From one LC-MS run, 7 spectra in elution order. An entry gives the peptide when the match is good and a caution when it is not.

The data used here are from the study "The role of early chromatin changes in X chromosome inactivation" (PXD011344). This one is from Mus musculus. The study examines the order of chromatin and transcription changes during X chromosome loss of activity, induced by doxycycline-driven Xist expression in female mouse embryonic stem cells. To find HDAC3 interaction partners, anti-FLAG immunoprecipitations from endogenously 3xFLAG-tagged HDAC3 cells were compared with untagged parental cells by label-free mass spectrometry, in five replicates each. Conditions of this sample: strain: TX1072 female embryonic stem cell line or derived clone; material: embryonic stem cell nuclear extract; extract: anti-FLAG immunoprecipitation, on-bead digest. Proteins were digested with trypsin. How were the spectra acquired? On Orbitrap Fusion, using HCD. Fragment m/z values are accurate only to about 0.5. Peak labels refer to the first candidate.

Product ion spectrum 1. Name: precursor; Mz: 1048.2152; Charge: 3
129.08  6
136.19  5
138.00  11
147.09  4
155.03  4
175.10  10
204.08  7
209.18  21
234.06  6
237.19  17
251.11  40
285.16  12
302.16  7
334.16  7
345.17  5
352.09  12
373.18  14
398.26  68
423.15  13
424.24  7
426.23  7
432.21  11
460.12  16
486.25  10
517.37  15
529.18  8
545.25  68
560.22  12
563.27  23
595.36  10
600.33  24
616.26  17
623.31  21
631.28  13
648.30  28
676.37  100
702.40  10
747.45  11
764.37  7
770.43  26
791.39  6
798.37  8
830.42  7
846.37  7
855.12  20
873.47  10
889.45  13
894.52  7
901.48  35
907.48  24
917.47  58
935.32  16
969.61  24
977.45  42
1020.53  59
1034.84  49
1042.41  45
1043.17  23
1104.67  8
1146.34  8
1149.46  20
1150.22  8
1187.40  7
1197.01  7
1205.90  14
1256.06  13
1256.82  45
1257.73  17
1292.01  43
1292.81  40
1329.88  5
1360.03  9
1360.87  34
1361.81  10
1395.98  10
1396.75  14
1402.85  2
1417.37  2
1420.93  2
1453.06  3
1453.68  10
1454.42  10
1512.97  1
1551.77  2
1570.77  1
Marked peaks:
* 175.10 = y1 +R
* 907.48 = y16^2
* 1034.84 = y19^2 +GVV
* 1149.46 = y21^2 +ND
* 1256.82 = y23^2 +TL
* 1292.01 = y24^2 +A
* 1360.87 = y25^2 +H
* 1453.68 = y27^2 +DA
* 969.61 = y27^3
* 237.19 = b2 +HV
* 352.09 = b3 +D
* 423.15 = b4 +A
* 560.22 = b5 +H
* 631.28 = b6 +A
* 1329.88 = b13
* 894.52 = b17^2
* 426.23 = y3-18
* 334.16 = b3-18
* 770.43 = b15-18^2
* 209.18 = a2
* 1042.41 = p-18^3
Interpretation: HVDAHATLNDGVVVQ[Deamidated]VMGLLSNNNQALRR
Estimated confidence: 0.25
Alternative assignments: HVDAHATLNDGVVVQVMGLLSNNNQ[Deamidated]ALRR - 0.15; HVDAHATLNDGVVVQVMGLLSNNN[Deamidated]QALRR - 0.15; HVDAHATLNDGVVVQVMGLLSNN[Deamidated]NQALRR - 0.10; other - 0.35
Same sequence; the site is what is uncertain.

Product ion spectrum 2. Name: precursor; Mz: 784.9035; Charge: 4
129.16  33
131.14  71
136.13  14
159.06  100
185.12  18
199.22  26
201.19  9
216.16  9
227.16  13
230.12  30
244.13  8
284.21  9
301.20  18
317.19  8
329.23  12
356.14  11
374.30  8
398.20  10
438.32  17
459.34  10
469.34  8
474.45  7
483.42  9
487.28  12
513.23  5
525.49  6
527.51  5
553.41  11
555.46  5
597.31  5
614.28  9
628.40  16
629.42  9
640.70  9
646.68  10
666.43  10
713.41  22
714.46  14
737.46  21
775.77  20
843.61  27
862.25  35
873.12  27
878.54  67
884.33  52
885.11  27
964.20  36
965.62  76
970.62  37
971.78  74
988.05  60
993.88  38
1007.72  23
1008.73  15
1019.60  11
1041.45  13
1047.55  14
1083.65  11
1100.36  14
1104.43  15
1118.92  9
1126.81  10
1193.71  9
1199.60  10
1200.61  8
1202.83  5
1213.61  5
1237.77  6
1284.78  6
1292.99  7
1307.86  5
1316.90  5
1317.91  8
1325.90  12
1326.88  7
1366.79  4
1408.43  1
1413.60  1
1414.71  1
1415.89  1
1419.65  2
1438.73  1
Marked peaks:
* 438.32 = y3 +YKK
* 553.41 = y4 +D
* 666.43 = y5 +L
* 737.46 = y6 +A
* 965.62 = y8 +EV
* 483.42 = y8^2
* 1213.61 = y10 +IC[Dioxidation]
* 1284.78 = y11 +A
* 1083.65 = y19^2
* 1325.90 = y23^2
* 993.88 = y27^3
* 159.06 = b2 +SA
* 230.12 = b3 +A
* 317.19 = b4 +S
* 374.30 = b5 +G
* 487.28 = b6 +I
* 244.13 = b6^2
* 1199.60 = b12
* 1292.99 = b25^2
* 129.16 = y1-18
* 1316.90 = y23-18^2
* 356.14 = b5-18
* 469.34 = b6-18
* 131.14 = a2
* 459.34 = a6
* 862.25 = b25^3 or b17^2
* 884.33 = y23^3 or b9
* 136.13 = imm Y
Interpretation: SAASGIPYHSEVPVSLKEAIC[Dioxidation]EVALDYKK
Estimated confidence: 0.85
Alternative assignments: other - 0.15
Calculated monoisotopic mass: 3135.5798 Da | Precursor mass error: +1.6 ppm | Bonds covered: 14 of 28

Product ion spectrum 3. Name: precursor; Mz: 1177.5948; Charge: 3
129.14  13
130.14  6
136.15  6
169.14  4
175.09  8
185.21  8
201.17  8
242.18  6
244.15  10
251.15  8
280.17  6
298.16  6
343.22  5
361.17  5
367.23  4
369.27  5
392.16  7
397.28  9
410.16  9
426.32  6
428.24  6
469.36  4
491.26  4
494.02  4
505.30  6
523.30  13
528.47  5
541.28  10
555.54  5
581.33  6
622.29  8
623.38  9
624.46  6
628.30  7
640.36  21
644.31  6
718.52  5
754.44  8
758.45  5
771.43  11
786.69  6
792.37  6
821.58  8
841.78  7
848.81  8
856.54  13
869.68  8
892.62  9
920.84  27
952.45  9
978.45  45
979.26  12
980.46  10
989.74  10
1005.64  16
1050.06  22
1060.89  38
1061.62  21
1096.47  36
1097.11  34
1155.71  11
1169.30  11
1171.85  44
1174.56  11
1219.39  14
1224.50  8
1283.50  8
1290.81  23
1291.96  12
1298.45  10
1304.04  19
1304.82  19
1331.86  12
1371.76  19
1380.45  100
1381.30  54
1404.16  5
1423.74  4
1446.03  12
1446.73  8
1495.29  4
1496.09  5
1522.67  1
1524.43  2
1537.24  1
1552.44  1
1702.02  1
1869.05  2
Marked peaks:
* 175.09 = y1 +R
* 1005.64 = y8
* 1219.39 = y20^2
* 1283.50 = y21^2 +K
* 1331.86 = y22^2 +P
* 1446.03 = y24^2 +MP
* 1495.29 = y25^2 +V
* 1096.47 = y28^3 +PSL
* 244.15 = b2 +EN
* 428.24 = b4 +PS
* 541.28 = b5 +L
* 640.36 = b6 +V
* 410.16 = b4-18
* 523.30 = b5-18
* 622.29 = b6-18
* 623.38 = b6-17
* 771.43 = y6 or b7
* 920.84 = y23^3 or b24^3
* 1380.45 = y23^2 or b24^2
* 136.15 = imm Y
Interpretation: ENPSLVMPPKPADRTAEWYNIDFSLQNQLR via the M+1 peak
Estimated confidence: 0.90
Calculated monoisotopic mass: 3528.7460 Da | Bonds covered: 9 of 29

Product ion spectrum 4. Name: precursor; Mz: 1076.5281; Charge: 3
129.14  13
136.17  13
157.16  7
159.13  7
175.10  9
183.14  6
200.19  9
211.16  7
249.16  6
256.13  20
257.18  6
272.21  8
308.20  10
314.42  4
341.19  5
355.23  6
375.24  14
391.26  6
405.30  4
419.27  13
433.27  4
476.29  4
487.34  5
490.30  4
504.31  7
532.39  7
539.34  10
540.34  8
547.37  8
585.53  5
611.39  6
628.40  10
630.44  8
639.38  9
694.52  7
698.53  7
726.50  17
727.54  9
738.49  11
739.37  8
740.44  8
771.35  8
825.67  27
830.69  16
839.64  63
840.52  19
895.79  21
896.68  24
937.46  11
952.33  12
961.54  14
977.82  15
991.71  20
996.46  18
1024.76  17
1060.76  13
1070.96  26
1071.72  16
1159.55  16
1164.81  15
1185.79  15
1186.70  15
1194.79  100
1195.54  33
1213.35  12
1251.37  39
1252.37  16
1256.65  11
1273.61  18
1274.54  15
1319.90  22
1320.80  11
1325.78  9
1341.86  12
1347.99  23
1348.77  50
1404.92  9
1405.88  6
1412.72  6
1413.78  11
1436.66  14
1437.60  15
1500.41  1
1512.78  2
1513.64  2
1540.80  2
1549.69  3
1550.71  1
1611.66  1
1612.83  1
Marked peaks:
* 175.10 = y1 +R
* 375.24 = y3 +IS
* 490.30 = y4 +D
* 547.37 = y5 +G
* 694.52 = y6 +F
* 996.46 = y9 +CAQ
* 1159.55 = y10 +Y
* 1273.61 = y11 +N
* 1436.66 = y12 +Y
* 1549.69 = y13 +I
* 952.33 = y16^2 +ESH
* 1194.79 = y21^2
* 1251.37 = y22^2 +L
* 1319.90 = y23^2 +H
* 1347.99 = y24^2 +G
* 1404.92 = y25^2 +L
* 256.13 = b3 +GVV
* 419.27 = b4 +Y
* 532.39 = b5 +L
* 726.50 = b7 +GH
* 1540.80 = b15
* 977.82 = b18^2 +HIY
* 1256.65 = y11-17
* 1185.79 = y21-18^2
* 830.69 = b16-18^2
* 129.14 = a2
* 391.26 = a4
* 504.31 = a5
* 698.53 = a7
* 839.64 = b16^2 or b8
* 136.17 = imm Y
* 1274.54 = y11 isotope
* 1437.60 = y12 isotope
* 1550.71 = y13 isotope
Interpretation: GVVYLGHLPSTLSESHIYNYCAQFGDISR via the M+1 peak
Estimated confidence: 0.95
Calculated monoisotopic mass: 3225.5553 Da | Bonds covered: 18 of 28

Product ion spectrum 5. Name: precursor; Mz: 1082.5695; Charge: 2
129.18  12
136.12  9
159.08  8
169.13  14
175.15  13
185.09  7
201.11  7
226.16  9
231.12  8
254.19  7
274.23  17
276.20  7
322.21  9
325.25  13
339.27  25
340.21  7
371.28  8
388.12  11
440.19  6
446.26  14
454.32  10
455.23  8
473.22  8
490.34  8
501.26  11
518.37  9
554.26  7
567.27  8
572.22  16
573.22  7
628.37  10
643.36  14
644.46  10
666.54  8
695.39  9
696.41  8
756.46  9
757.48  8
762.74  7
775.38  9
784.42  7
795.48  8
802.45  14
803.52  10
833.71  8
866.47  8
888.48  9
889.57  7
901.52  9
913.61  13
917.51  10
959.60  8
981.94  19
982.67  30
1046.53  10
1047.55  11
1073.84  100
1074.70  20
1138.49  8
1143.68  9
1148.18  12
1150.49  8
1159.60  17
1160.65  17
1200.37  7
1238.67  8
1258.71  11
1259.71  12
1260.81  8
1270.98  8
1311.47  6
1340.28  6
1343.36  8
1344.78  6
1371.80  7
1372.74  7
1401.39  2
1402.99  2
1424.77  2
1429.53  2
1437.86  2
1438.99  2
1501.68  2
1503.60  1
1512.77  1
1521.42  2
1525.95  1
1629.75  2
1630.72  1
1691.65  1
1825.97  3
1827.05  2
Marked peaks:
* 175.15 = y1 +R
* 274.23 = y2 +V
* 446.26 = y4 +GD
* 802.45 = y7 +LQD
* 917.51 = y8 +D
* 1046.53 = y9 +E
* 1159.60 = y10 +L
* 1258.71 = y11 +V
* 1371.80 = y12 +L
* 226.16 = b2 +QP
* 339.27 = b3 +I
* 371.28 = y3-18
* 784.42 = y7-18
* 322.21 = b3-17
* 518.37 = b5-17
* 775.38 = b7-17
* 888.48 = b8-17
* 1344.78 = b12-17
Interpretation: QPIPVQELVLEDLQDGDVR via the M+1 peak
Estimated confidence: 0.95
Calculated monoisotopic mass: 2162.1219 Da | Bonds covered: 11 of 18

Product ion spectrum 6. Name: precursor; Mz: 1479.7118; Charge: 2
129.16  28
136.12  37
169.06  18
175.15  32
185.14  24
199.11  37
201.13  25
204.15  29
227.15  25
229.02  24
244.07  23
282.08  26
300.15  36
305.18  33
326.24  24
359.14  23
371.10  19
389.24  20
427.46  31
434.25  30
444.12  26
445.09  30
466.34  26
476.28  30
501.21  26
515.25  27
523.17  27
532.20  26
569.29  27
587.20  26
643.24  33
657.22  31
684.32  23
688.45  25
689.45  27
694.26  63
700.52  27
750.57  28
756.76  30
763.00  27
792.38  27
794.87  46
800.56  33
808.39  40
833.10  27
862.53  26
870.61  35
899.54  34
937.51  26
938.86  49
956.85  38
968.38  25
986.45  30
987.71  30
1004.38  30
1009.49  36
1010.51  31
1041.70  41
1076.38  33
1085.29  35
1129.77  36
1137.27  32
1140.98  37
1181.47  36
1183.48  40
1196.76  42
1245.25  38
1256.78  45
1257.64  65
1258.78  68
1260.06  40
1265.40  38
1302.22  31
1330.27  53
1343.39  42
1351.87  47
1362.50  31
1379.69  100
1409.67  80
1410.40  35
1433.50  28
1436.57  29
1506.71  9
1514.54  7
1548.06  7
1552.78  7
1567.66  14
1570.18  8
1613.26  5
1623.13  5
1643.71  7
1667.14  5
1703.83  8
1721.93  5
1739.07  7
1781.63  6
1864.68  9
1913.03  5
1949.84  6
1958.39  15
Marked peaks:
* 204.15 = y2 +GK
* 305.18 = y3 +T
* 434.25 = y4 +E
* 694.26 = y6 +ME
* 1009.49 = y9 +AMI
* 1181.47 = y11 +GD
* 1265.40 = y25^2
* 201.13 = b2 +SL
* 300.15 = b3 +V
* 587.20 = b6 +EAS
* 1004.38 = b11
* 129.16 = y1-18
* 862.53 = y16-18^2
* 282.08 = b3-18
* 569.29 = b6-18
* 899.54 = b10-18
* 986.45 = b11-18
Interpretation: SLVEASSSGVSVLSLCEKGDAMIMEETGK via the M+1 peak
Estimated confidence: 0.90
Calculated monoisotopic mass: 2956.4079 Da | Bonds covered: 11 of 28

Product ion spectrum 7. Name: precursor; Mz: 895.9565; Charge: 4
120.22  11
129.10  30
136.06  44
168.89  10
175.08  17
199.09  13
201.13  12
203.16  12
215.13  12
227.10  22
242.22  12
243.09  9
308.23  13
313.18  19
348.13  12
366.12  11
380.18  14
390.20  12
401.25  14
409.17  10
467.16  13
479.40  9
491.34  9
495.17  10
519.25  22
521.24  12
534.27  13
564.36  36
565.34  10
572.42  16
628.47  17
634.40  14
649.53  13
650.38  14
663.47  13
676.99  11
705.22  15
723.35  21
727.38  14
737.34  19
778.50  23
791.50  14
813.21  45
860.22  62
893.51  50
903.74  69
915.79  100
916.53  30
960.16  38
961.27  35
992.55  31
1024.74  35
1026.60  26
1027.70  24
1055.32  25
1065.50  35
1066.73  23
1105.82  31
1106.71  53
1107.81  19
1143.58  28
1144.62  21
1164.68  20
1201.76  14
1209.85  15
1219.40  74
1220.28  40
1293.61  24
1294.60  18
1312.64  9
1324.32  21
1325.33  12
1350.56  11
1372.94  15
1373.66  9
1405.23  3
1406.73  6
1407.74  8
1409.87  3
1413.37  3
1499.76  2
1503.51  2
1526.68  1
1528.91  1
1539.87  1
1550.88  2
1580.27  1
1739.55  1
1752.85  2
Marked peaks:
* 175.08 = y1 +R
* 401.25 = y3 +LI
* 201.13 = y3^2
* 564.36 = y4 +Y
* 663.47 = y5 +V
* 778.50 = y6 +D
* 893.51 = y7 +D
* 992.55 = y8 +V
* 1293.61 = y11 +GDE
* 1406.73 = y12 +L
* 860.22 = y15^2 +PSK
* 903.74 = y16^2 +S
* 960.16 = y17^2 +L
* 1024.74 = y18^2 +E
* 1105.82 = y19^2 +Y
* 1219.40 = y21^2 +PE
* 813.21 = y21^3
* 1324.32 = y23^2 +PL
* 1372.94 = y24^2 +P
* 915.79 = y24^3
* 203.16 = b2 +TT
* 366.12 = b3 +Y
* 479.40 = b4 +L
* 723.35 = b6 +ED
* 1143.58 = b10
* 572.42 = b10^2
* 348.13 = b3-18
* 705.22 = b6-18
* 1499.76 = b27-18^2
* 136.06 = imm Y
* 565.34 = y4 isotope
* 1144.62 = b10 isotope
Interpretation: TTYLEDLPPLPEYELSPSKLGDEVDDVYLIR via the M+1 peak
Estimated confidence: 0.99
Calculated monoisotopic mass: 3578.7920 Da | Bonds covered: 21 of 30